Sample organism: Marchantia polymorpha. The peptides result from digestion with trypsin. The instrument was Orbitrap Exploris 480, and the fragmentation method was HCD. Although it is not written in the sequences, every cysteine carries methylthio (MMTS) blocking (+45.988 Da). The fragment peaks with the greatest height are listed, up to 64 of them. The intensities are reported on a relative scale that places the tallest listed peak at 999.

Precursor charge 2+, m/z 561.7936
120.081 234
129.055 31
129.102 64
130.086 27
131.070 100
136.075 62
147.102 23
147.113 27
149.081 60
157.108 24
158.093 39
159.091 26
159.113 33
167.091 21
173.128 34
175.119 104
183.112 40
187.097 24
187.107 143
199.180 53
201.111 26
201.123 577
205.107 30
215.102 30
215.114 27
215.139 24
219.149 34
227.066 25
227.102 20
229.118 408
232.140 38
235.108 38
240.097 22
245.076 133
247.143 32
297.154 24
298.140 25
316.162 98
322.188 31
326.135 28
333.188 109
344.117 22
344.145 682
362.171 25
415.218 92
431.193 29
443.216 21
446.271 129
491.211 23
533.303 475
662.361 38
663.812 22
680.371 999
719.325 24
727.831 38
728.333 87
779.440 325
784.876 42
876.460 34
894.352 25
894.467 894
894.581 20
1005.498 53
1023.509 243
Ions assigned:
mz,ion
175.119,y1+
232.140,y2+
333.188,y3+
446.271,y4+
533.303,y5+
680.371,y6+
779.440,y7+
894.467,y8+
1023.509,y9+
229.118,b2+
344.145,b3+
443.216,b4+
157.108,y1-H2O+
158.093,y1-NH3+
215.114,y2-NH3+
316.162,y3-NH3+
662.361,y6-H2O+
876.460,y8-H2O+
1005.498,y9-H2O+
326.135,b3-H2O+
201.123,a2+
415.218,a4+
187.107,internal DV-CO
215.102,internal DV
215.139,internal IT
219.149,internal VF-CO
227.066,internal ED-H2O
235.108,internal FS
245.076,internal ED
247.143,internal VF
362.171,internal DVF
491.211,internal EDVF
120.081,Imm-F
Putative peptide: VEDVFSITGR
Probability correct: 0.99
Modified residues: none; Calculated monoisotopic mass: 1121.5717 Da; Error: +0.9 ppm; Bond coverage: 9 of 9; Neutral mass: 1121.573 Da; Specificity: one end was not made by the enzyme; Residues whose order the peaks leave open: none